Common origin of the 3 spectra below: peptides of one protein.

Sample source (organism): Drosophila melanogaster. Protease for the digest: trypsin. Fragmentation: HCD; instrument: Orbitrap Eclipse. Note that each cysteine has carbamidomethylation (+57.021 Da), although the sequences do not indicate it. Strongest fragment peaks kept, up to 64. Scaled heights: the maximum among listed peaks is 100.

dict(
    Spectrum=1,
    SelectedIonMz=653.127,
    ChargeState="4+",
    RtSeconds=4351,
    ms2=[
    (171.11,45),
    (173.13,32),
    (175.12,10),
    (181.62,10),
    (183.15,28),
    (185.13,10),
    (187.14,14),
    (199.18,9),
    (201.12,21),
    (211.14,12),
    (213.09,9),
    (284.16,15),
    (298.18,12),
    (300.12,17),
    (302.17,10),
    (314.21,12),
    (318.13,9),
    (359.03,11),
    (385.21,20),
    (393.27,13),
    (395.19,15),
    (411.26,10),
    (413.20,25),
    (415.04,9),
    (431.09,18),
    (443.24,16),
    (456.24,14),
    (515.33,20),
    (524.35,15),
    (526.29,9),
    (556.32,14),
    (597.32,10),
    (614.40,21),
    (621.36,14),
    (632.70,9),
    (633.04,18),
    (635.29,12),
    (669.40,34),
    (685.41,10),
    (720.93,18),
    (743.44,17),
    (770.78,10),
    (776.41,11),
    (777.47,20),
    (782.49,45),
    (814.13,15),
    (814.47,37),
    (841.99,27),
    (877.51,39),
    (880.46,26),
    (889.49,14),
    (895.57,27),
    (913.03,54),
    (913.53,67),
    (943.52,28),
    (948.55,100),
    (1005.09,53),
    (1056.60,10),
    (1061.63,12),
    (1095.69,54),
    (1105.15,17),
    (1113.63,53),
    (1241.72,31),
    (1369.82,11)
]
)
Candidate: AVETSLLAAAELAKKGIEAEVINLR
Chance of being right: 99%
What each peak is: 171.11 = b2, 173.13 = int(SL-CO), 175.12 = y1, 185.13 = int(LA), 201.12 = int(SL), 284.16 = int(TSL-H2O), 300.12 = int(ETS-H2O), 302.17 = int(TSL), 314.21 = int(SLL), 318.13 = int(ETS), 385.21 = int(AAEL), 456.24 = int(EVIN), 515.33 = y4, 614.40 = y5, 621.36 = y11++, 632.70 = y18+++, 633.04 = y18+++ isotope, 685.41 = y12++, 720.93 = y13++, 743.44 = y6, 770.78 = y22+++, 777.47 = y14++, 814.47 = y7, 841.99 = y15++, 877.51 = y16++, 913.03 = y17++, 913.53 = y17++ isotope, 943.52 = y8, 948.55 = y18++, 1005.09 = y19++, 1056.60 = y9, 1061.63 = y20++, 1105.15 = y21++, 1113.63 = y10, 1241.72 = y11, 1369.82 = y12

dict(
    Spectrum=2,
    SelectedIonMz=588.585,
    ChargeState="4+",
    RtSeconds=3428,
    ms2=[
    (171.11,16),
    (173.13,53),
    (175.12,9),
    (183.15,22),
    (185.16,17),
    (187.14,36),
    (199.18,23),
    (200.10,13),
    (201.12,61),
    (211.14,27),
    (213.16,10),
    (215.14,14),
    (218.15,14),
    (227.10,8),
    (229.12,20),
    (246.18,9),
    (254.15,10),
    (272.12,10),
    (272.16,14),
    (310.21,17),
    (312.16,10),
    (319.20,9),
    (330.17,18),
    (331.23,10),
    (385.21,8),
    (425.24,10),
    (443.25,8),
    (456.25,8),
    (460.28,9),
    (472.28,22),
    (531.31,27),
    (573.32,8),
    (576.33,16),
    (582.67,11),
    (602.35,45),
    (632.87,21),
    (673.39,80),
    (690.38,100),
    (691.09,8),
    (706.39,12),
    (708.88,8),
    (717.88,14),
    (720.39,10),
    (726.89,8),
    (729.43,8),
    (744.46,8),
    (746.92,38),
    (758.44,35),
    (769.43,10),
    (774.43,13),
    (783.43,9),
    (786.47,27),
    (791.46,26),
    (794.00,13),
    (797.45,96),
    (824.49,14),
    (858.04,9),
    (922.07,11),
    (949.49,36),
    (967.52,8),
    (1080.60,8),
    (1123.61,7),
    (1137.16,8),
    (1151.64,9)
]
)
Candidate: DITLVAHSKAVETSLLAAAELAK
Chance of being right: 99%
What each peak is: 201.12 = a2, 218.15 = y2, 229.12 = b2, 272.12 = int(AAE), 312.16 = b3-H2O, 330.17 = b3, 331.23 = y3, 385.21 = int(AAEL), 425.24 = b4-H2O, 443.25 = b4, 460.28 = y4, 531.31 = y5, 602.35 = y6, 673.39 = y7, 717.88 = b14-H2O++, 726.89 = b14++, 774.43 = b15-H2O++, 783.43 = b15++, 786.47 = y8
Likely also present: TVAQLDVSHAKLVSGKTLFSMFTPEVK/5 at m/z 587.52, with 246.18 = y2, 272.16 = b3, 472.28 = y4, 573.32 = y5, 720.39 = y6

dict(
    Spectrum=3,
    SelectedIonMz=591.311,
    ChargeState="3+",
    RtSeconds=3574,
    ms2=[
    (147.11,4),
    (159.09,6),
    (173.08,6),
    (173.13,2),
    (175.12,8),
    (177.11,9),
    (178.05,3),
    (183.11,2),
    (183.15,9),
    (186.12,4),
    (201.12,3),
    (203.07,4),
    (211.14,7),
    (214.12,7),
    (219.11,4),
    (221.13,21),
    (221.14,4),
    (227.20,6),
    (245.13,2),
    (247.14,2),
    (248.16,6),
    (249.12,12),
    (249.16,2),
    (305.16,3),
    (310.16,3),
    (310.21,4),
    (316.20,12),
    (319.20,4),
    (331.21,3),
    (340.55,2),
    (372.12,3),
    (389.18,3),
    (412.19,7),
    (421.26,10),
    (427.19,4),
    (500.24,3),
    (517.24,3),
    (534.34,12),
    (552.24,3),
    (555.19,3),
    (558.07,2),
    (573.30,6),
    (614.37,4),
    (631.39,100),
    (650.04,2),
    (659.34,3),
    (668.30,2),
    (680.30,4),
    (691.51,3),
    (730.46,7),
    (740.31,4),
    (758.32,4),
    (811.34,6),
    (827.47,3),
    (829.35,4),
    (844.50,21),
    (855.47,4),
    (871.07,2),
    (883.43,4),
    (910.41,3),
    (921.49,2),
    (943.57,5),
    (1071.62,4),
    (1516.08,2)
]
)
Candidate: TFYMSAGAVNVPIVFR
Chance of being right: 99%
What each peak is: 175.12 = y1, 183.15 = int(PI-CO), 186.12 = int(VN-CO), 211.14 = int(PI), 214.12 = int(VN), 221.13 = a2, 247.14 = int(VF), 249.12 = b2, 305.16 = y2-NH3, 310.21 = int(VPI), 316.20 = y5++, 412.19 = b3, 421.26 = y3, 534.34 = y4, 614.37 = y5-NH3, 631.39 = y5, 730.46 = y6, 740.31 = b7-H2O, 758.32 = b7, 811.34 = b8-H2O, 827.47 = y7-NH3, 829.35 = b8, 844.50 = y7, 910.41 = b9-H2O, 943.57 = y8, 1071.62 = y10

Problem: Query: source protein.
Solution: Pyruvate dehydrogenase E1 component subunit beta, mitochondrial (Pdhb, Q7K5K3).

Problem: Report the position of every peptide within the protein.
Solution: TFYMSAGAVNVPIVFR (126-141), DITLVAHSKAVETSLLAAAELAK (232-254), AVETSLLAAAELAKKGIEAEVINLR (241-265).

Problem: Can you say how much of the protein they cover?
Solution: Residues covered: 50; residues in the protein: 365; coverage: 14%.